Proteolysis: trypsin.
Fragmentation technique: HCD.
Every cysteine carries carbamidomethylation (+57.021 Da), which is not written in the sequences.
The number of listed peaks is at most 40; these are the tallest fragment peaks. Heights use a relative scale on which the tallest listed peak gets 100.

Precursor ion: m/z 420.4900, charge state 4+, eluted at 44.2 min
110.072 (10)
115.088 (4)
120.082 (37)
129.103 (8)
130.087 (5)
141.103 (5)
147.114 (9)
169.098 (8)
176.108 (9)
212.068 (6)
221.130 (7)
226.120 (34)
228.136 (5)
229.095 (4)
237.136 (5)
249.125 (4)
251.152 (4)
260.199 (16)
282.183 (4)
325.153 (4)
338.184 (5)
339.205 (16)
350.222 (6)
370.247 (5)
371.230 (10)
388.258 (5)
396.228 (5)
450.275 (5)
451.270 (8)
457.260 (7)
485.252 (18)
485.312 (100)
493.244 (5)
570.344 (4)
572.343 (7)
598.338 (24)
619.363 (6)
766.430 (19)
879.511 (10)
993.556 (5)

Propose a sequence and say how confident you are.
FTVHIPALNNSPQLK 99%

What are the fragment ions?
110.072 = Imm-H | 120.082 = Imm-F | 129.103 = y(1)-H2O | 130.087 = y(1)-NH3 | 141.103 = int. PA-CO | 147.114 = y(1) | 169.098 = int. PA | 221.130 = a(2) | 226.120 = int. PQ | 228.136 = int. LN | 229.095 = int. NN | 237.136 = int. VH | 249.125 = b(2) | 251.152 = int. HI | 260.199 = y(2) | 282.183 = int. IPA | 338.184 = int. TVH | 339.205 = int. PQL | 350.222 = int. VHI | 370.247 = y(3)-H2O | 371.230 = y(3)-NH3 | 388.258 = y(3) | 396.228 = int. PALN | 451.270 = int. TVHI | 457.260 = y(8)²⁺ | 485.252 = b(4) | 485.312 = y(4) | 570.344 = a(5) | 572.343 = y(5) | 598.338 = b(5) | 766.430 = b(7) | 879.511 = b(8) | 993.556 = b(9)

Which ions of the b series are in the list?
b2, b4, b5, b7, b8 and b9.

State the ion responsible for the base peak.
That peak, m/z 485.312, is y(4): the last 4 residues (PQLK), charge 1+.